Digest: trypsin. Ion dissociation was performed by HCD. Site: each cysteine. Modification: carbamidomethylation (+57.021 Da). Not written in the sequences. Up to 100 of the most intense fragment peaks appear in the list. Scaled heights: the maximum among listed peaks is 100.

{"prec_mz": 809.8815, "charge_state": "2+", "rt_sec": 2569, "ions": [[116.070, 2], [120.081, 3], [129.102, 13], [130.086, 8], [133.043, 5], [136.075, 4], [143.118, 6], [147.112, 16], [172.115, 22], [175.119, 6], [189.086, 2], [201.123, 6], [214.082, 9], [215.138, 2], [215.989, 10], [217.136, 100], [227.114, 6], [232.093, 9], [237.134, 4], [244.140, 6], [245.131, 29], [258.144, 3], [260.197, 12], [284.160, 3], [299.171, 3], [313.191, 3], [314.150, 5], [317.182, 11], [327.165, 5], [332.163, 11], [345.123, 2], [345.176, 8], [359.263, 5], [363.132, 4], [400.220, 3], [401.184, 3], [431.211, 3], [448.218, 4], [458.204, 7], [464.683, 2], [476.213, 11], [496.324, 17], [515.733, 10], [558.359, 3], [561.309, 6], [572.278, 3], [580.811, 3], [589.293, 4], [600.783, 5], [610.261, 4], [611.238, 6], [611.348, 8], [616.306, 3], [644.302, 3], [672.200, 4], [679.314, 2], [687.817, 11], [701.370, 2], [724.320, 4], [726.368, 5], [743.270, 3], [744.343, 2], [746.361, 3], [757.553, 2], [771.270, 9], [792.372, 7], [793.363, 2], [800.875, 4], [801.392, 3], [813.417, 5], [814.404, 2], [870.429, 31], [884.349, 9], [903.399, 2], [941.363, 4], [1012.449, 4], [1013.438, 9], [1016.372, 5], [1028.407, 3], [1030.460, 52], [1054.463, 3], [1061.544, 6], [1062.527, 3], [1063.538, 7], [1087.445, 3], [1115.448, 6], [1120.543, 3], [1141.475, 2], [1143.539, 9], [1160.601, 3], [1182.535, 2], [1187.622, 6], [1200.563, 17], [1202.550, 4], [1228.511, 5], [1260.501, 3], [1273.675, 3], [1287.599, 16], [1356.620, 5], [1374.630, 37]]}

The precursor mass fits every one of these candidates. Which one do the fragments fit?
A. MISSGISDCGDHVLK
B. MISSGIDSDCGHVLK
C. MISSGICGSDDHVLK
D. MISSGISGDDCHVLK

The answer is MISSGICGSDDHVLK, option C. Matched b and y ion counts: 20 for A, 19 for B, 23 for C and 19 for D.

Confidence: confident
What each peak is:
- y1-H2O, 129.102
- y1-NH3, 130.086
- immonium C(cam), 133.043
- y1, 147.112
- int IS, 201.123
- int SSG-H2O, 214.082
- a2, 217.136
- int SSG, 232.093
- int HV, 237.134
- b2, 245.131
- int SGI, 258.144
- y2, 260.197
- b3-H2O, 314.150
- b3, 332.163
- int ISSG, 345.176
- y3, 359.263
- b4-H2O, 401.184
- a5, 448.218
- b5-H2O, 458.204
- b5, 476.213
- y4, 496.324
- y9++, 515.733
- y10++, 572.278
- b6, 589.293
- y11++, 600.783
- y5, 611.348
- y12++, 644.302
- y13-NH3++, 679.314
- y13++, 687.817
- y6, 726.368
- precursor-H2O++, 800.875
- y7, 813.417
- y8, 870.429
- y9-H2O, 1012.449
- y9-NH3, 1013.438
- y9, 1030.460
- y10, 1143.539
- y11, 1200.563
- b12, 1260.501
- y12, 1287.599
- y13-H2O, 1356.620
- y13, 1374.630